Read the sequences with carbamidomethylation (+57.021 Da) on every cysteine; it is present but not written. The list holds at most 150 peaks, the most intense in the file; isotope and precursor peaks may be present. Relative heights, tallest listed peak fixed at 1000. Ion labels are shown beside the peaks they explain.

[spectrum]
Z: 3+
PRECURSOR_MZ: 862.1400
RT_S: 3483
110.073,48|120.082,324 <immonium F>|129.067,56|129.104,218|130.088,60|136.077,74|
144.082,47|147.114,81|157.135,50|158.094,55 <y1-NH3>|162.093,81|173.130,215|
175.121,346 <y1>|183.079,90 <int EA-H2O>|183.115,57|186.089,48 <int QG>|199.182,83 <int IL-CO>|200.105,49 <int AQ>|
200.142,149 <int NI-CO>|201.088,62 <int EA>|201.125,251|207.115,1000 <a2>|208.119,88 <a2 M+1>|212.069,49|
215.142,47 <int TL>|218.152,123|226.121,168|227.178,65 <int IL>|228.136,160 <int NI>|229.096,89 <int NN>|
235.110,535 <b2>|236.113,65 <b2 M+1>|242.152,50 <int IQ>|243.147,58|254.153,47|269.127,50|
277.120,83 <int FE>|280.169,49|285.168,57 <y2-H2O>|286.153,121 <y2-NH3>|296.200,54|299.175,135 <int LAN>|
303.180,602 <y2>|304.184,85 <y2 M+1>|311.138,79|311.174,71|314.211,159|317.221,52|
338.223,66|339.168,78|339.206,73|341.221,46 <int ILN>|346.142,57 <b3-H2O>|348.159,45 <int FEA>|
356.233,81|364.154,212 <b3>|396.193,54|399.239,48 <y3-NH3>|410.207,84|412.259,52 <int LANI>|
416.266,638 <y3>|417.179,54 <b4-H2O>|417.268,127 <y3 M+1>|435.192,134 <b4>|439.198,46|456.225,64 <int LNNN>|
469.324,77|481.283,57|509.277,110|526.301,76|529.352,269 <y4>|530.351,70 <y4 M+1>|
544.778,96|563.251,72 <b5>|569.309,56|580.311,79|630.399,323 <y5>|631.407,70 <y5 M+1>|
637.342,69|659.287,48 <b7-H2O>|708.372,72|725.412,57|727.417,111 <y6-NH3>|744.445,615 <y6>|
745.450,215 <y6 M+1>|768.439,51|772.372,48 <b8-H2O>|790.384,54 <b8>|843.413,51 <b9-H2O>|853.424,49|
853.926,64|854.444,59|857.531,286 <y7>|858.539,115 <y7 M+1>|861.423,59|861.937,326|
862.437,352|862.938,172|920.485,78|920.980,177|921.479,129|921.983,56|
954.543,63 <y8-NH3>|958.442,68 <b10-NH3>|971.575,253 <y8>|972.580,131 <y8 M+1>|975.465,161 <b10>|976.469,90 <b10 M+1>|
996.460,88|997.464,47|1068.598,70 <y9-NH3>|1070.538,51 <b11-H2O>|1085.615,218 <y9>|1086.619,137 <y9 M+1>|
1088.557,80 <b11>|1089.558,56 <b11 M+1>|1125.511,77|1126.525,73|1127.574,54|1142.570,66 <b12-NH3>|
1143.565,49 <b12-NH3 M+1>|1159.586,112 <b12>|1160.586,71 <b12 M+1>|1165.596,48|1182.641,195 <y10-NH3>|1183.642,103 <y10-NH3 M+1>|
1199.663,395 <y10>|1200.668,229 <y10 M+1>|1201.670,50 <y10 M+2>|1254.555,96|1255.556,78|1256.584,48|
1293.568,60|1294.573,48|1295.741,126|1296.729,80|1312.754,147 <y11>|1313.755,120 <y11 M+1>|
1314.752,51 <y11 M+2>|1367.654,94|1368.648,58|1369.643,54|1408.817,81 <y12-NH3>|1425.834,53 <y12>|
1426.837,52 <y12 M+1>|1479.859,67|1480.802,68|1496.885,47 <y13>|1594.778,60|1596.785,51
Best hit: SFEAQGGLANIAILNNNLNTLIQR - confident, 99%
Modified residues: none | Precursor mass error: +8.2 ppm | Protein match: HLA class II histocompatibility antigen, DP alpha 1 chain (HLA-DPA1, P20036) | Residues the ladder does not order: S1-F2, G6-L8, A9-N10

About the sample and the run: Organism: Homo sapiens. Fragmentation | HCD.